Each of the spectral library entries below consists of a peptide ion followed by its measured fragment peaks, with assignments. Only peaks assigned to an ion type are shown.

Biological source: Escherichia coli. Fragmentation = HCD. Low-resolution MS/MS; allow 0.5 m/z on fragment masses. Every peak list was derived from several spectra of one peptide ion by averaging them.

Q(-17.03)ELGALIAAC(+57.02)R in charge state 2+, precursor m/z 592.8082
411.24=100 b4
590.35=99 y5
477.28=98 y4
703.43=66 y6
482.23=65 b5
354.23=33 b3
406.20=30 y3
831.47=25 y8
704.39=21 y6 isotope
412.21=17 b4 isotope
478.23=16 y4 isotope
774.47=15 y7
595.31=13 b6
483.25=12 b5 isotope
335.19=12 y2
454.28=11 a5
685.46=7 y6-18
318.12=7 y2-17
383.25=6 a4
326.21=6 a3
813.52=6 y8-18
460.24=6 y4-17
241.09=5 b2
464.22=5 b5-18
407.25=5 y3 isotope
389.25=5 y3-17
P(correct): 99%